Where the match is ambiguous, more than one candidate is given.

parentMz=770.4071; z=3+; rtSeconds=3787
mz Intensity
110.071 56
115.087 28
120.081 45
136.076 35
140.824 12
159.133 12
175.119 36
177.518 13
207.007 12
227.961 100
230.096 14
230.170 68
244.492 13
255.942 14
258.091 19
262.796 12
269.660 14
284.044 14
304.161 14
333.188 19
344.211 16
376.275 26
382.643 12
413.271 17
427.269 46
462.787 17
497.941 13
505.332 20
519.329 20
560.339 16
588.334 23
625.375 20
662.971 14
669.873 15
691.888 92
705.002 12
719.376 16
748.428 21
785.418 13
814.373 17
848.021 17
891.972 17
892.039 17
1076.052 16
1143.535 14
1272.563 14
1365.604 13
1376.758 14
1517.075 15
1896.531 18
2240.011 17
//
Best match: (tmt)-K(tmt)HEAIETDIFAYEER
ID confidence: 0.99
Next best: none
PTMs: a TMT 6/10/11-plex tag on the N-terminus and a TMT 6/10/11-plex tag on K1
Formula: C98[13C]8H163N23[15N]2O32
Share of listed intensity explained: 44%
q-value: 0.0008
From protein: Spectrin beta chain (beta-Spec, Q00963)
Observed mass: 2308.199 Da
Stretches of unproven order: K1-E3, T7-D8, F10-E13
Interpreted peaks: 110.071 [imm H], 120.081 [imm F], 136.076 [imm Y], 175.119 [y1], 230.170 [intact tag], 304.161 [y2], 427.269 [b3²⁺], 462.787 [b4²⁺], 519.329 [b5²⁺], 625.375 [b7-H2O²⁺], 691.888 [b8²⁺], 748.428 [b9²⁺], 814.373 [y6], 1143.535 [y9], 1272.563 [y10]

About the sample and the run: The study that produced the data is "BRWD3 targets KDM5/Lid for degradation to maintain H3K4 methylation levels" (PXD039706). The sample under study is from Drosophila melanogaster. Recorded for this sample: material: embryos; time: 18-24 h after egg laying; extract: anti-HA immunoprecipitation; mixed conditions: BRWD3-HA IP and Oregon-R control IP, 3 replicates each. The digesting enzyme was trypsin. Mass spectrometer: Orbitrap Fusion. Fragmentation method: HCD.